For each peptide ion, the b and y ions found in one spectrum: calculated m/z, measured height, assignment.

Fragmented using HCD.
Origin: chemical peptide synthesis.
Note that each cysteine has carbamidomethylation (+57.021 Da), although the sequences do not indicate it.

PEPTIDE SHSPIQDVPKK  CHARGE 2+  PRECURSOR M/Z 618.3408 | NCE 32
mz[147.113] = 152 (y1+)
mz[225.098] = 999 (b2+)
mz[275.208] = 33 (y2+)
mz[312.130] = 406 (b3+)
mz[372.261] = 327 (y3+)
mz[383.180] = 8 (b7++)
mz[462.779] = 18 (y8++)
mz[471.329] = 146 (y4+)
mz[506.295] = 17 (y9++)
mz[522.267] = 44 (b5+)
mz[574.825] = 46 (y10++)
mz[586.356] = 25 (y5+)
mz[650.326] = 13 (b6+)
mz[714.414] = 26 (y6+)
mz[765.353] = 92 (b7+)
mz[827.499] = 29 (y7+)
mz[864.421] = 108 (b8+)
mz[924.551] = 550 (y8+)
mz[1011.583] = 479 (y9+)

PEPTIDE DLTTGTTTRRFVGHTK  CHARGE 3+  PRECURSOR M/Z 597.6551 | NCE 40
mz[147.113] = 401 (y1+)
mz[229.118] = 444 (b2+)
mz[248.160] = 306 (y2+)
mz[330.166] = 58 (b3+)
mz[385.219] = 61 (y3+)
mz[442.241] = 75 (y4+)
mz[541.309] = 44 (y5+)
mz[680.876] = 244 (y12++)
mz[688.378] = 59 (y6+)
mz[703.873] = 69 (b13++)
mz[731.400] = 438 (y13++)
mz[772.402] = 81 (b14++)
mz[781.924] = 999 (y14++)

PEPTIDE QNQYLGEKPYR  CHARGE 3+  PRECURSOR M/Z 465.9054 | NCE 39
mz[175.119] = 403 (y1+)
mz[218.121] = 65 (y3++)
mz[243.109] = 121 (b2+)
mz[282.169] = 57 (y4++)
mz[338.182] = 114 (y2+)
mz[371.167] = 19 (b3+)
mz[375.201] = 292 (y6++)
mz[431.743] = 237 (y7++)
mz[435.235] = 999 (y3+)
mz[513.274] = 32 (y8++)
mz[563.330] = 270 (y4+)
mz[577.304] = 15 (y9++)
mz[692.373] = 67 (y5+)
mz[749.394] = 380 (y6+)
mz[862.478] = 113 (y7+)
mz[1025.542] = 29 (y8+)

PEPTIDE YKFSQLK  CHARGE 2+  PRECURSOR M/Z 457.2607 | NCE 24
mz[147.113] = 50 (y1+)
mz[260.197] = 31 (y2+)
mz[292.166] = 218 (b2+)
mz[311.682] = 1 (y5++)
mz[327.666] = 1 (b5++)
mz[375.729] = 197 (y6++)
mz[384.208] = 1 (b6++)
mz[388.255] = 13 (y3+)
mz[439.234] = 41 (b3+)
mz[475.287] = 116 (y4+)
mz[526.266] = 3 (b4+)
mz[622.356] = 999 (y5+)
mz[654.325] = 12 (b5+)
mz[750.451] = 80 (y6+)
mz[767.409] = 32 (b6+)

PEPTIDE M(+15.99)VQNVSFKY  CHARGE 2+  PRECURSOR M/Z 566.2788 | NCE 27
mz[182.081] = 598 (y1+)
mz[247.111] = 496 (b2+)
mz[310.176] = 619 (y2+)
mz[375.170] = 330 (b3+)
mz[443.227] = 37 (y7++)
mz[457.245] = 250 (y3+)
mz[475.742] = 53 (b8++)
mz[489.213] = 187 (b4+)
mz[544.277] = 627 (y4+)
mz[588.281] = 408 (b5+)
mz[643.345] = 176 (y5+)
mz[675.313] = 94 (b6+)
mz[757.388] = 463 (y6+)
mz[822.381] = 138 (b7+)
mz[885.446] = 999 (y7+)
mz[984.515] = 180 (y8+)

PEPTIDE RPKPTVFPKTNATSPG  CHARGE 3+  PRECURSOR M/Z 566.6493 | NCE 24
mz[173.092] = 842 (y2+)
mz[254.161] = 24 (b2+)
mz[260.124] = 125 (y3+)
mz[340.216] = 10 (b6++)
mz[361.172] = 2 (y4+)
mz[382.256] = 11 (b3+)
mz[413.750] = 31 (b7++)
mz[436.727] = 10 (y9++)
mz[462.277] = 3 (b8++)
mz[510.261] = 4 (y10++)
mz[576.848] = 4 (b10++)
mz[580.357] = 2 (b5+)
mz[633.870] = 7 (b11++)
mz[669.388] = 37 (b12++)
mz[679.425] = 35 (b6+)
mz[719.912] = 193 (b13++)
mz[763.428] = 999 (b14++)
mz[826.493] = 63 (b7+)
mz[872.447] = 33 (y9+)
mz[923.546] = 3 (b8+)
mz[1019.516] = 6 (y10+)
mz[1051.641] = 2 (b9+)

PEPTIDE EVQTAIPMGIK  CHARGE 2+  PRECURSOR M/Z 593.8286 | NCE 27
mz[147.113] = 44 (y1+)
mz[229.118] = 104 (b2+)
mz[260.197] = 7 (y2+)
mz[273.159] = 7 (y5++)
mz[317.218] = 48 (y3+)
mz[357.177] = 107 (b3+)
mz[415.744] = 6 (y8++)
mz[448.259] = 18 (y4+)
mz[458.225] = 34 (b4+)
mz[479.773] = 109 (y9++)
mz[529.262] = 44 (b5+)
mz[545.312] = 999 (y5+)
mz[642.346] = 22 (b6+)
mz[658.396] = 401 (y6+)
mz[729.433] = 367 (y7+)
mz[830.480] = 604 (y8+)
mz[958.539] = 259 (y9+)

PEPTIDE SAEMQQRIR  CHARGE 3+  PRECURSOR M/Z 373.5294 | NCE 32
mz[159.076] = 272 (b2+)
mz[175.119] = 767 (y1+)
mz[286.685] = 35 (y4++)
mz[288.203] = 124 (y2+)
mz[350.714] = 125 (y5++)
mz[416.235] = 616 (y6++)
mz[472.735] = 186 (b8++)
mz[480.756] = 999 (y7++)
mz[516.274] = 382 (y8++)
mz[831.462] = 29 (y6+)

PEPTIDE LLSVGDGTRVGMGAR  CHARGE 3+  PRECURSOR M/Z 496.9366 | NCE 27
mz[175.119] = 21 (y1+)
mz[227.175] = 81 (b2+)
mz[314.207] = 18 (b3+)
mz[452.743] = 103 (y9++)
mz[510.256] = 6 (y10++)
mz[538.767] = 183 (y11++)
mz[588.301] = 96 (y12++)
mz[631.817] = 999 (y13++)
mz[688.359] = 135 (y14++)

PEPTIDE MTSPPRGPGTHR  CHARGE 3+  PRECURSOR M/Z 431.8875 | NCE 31
mz[175.119] = 163 (y1+)
mz[233.095] = 70 (b2+)
mz[312.178] = 10 (y2+)
mz[312.664] = 6 (y6++)
mz[390.715] = 16 (y7++)
mz[413.226] = 6 (y3+)
mz[439.241] = 201 (y8++)
mz[470.247] = 12 (y4+)
mz[487.768] = 430 (y9++)
mz[531.284] = 999 (y10++)
mz[567.300] = 19 (y5+)
mz[581.807] = 844 (y11++)
mz[624.321] = 47 (y6+)

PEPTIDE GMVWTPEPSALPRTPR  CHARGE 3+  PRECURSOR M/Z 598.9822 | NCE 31
mz[175.119] = 25 (y1+)
mz[189.069] = 124 (b2+)
mz[272.172] = 17 (y2+)
mz[288.138] = 88 (b3+)
mz[370.232] = 4 (y6++)
mz[373.219] = 7 (y3+)
mz[405.751] = 4 (y7++)
mz[474.217] = 32 (b4+)
mz[497.793] = 316 (y9++)
mz[562.315] = 43 (y10++)
mz[610.841] = 999 (y11++)
mz[626.373] = 15 (y5+)
mz[661.365] = 455 (y12++)
mz[739.457] = 4 (y6+)
mz[754.404] = 378 (y13++)
mz[803.939] = 53 (y14++)
mz[869.459] = 4 (y15++)
mz[994.579] = 22 (y9+)
mz[1220.675] = 9 (y11+)

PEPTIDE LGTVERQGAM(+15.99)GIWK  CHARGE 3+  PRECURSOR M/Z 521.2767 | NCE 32
mz[147.113] = 271 (y1+)
mz[171.113] = 217 (b2+)
mz[272.160] = 71 (b3+)
mz[333.192] = 436 (y2+)
mz[446.276] = 27 (y3+)
mz[500.271] = 71 (b5+)
mz[503.298] = 72 (y4+)
mz[531.779] = 83 (y9++)
mz[596.301] = 359 (y10++)
mz[645.835] = 258 (y11++)
mz[650.333] = 123 (y5+)
mz[656.373] = 14 (b6+)
mz[696.359] = 466 (y12++)
mz[721.370] = 23 (y6+)
mz[724.869] = 999 (y13++)
mz[778.392] = 37 (y7+)
mz[1059.525] = 67 (b10+)
mz[1116.547] = 134 (b11+)

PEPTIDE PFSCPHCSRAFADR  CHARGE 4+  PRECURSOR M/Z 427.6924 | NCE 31
mz[175.119] = 184 (y1+)
mz[181.095] = 3 (y3++)
mz[245.128] = 27 (b2+)
mz[290.146] = 11 (y2+)
mz[290.148] = 11 (y5++)
mz[332.160] = 9 (b3+)
mz[361.183] = 25 (y3+)
mz[368.198] = 6 (y6++)
mz[373.842] = 103 (y9+++)
mz[406.193] = 172 (y10+++)
mz[411.714] = 46 (y7++)
mz[443.670] = 3 (b7++)
mz[459.536] = 83 (y11+++)
mz[487.186] = 2 (b8++)
mz[488.547] = 70 (y12+++)
mz[491.730] = 228 (y8++)
mz[508.251] = 21 (y4+)
mz[511.884] = 4 (b13+++)
mz[537.570] = 90 (y13+++)
mz[560.259] = 209 (y9++)
mz[579.289] = 37 (y5+)
mz[589.244] = 3 (b5+)
mz[608.786] = 999 (y10++)
mz[688.801] = 152 (y11++)
mz[732.317] = 184 (y12++)

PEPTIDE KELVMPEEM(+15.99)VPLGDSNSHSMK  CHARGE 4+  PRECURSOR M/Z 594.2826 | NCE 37
mz[147.113] = 232 (y1+)
mz[258.145] = 183 (b2+)
mz[278.153] = 114 (y2+)
mz[365.185] = 187 (y3+)
mz[371.229] = 144 (b3+)
mz[391.517] = 143 (y11+++)
mz[395.679] = 50 (y7++)
mz[453.193] = 48 (y8++)
mz[470.297] = 345 (b4+)
mz[481.703] = 175 (y9++)
mz[502.244] = 199 (y4+)
mz[538.245] = 266 (y10++)
mz[586.772] = 698 (y11++)
mz[589.276] = 131 (y5+)
mz[601.338] = 817 (b5+)
mz[636.306] = 32 (y12++)
mz[703.319] = 94 (y6+)
mz[790.351] = 307 (y7+)
mz[827.433] = 211 (b7+)
mz[887.393] = 28 (y16++)
mz[905.378] = 165 (y8+)
mz[956.476] = 192 (b8+)
mz[962.400] = 999 (y9+)
mz[1075.484] = 350 (y10+)
mz[1103.511] = 128 (b9+)
mz[1172.536] = 353 (y11+)